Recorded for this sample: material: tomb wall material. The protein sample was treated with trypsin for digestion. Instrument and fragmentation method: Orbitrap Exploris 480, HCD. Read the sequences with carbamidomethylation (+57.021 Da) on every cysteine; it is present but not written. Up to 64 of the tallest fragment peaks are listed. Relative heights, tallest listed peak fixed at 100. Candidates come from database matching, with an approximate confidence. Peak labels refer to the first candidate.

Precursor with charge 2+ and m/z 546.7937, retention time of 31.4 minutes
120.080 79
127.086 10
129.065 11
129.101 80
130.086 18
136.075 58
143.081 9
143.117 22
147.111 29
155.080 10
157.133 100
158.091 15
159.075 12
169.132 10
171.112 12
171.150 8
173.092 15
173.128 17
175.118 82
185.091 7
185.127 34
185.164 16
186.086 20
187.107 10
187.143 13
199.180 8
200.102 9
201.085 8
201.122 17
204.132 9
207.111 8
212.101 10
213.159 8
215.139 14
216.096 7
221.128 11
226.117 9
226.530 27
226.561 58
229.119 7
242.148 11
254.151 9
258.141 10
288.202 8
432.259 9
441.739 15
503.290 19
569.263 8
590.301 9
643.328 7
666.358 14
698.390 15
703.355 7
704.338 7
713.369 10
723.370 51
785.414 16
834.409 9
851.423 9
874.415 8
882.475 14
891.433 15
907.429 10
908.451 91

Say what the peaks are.
175.12 y1; 288.20 y2; 432.26 y4; 503.29 y5; 666.36 y6; 723.37 y7; 851.42 y8; 908.45 y9; 185.13 b2; 242.15 b3; 590.30 b6; 158.09 y1-NH3; 834.41 y8-NH3; 891.43 y9-NH3; 643.33 b7-H2O; 157.13 a2; 143.12 internal IG-CO; 159.08 internal AS; 171.11 internal IG; 186.09 internal GQ; 216.10 internal ASG; 258.14 internal SGL; 136.08 imm. Y

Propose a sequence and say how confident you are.
AIGQGYASGLR
Estimated confidence: 0.99

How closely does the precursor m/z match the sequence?
From the calculated m/z, 546.7935, an error of +0.4 ppm follows.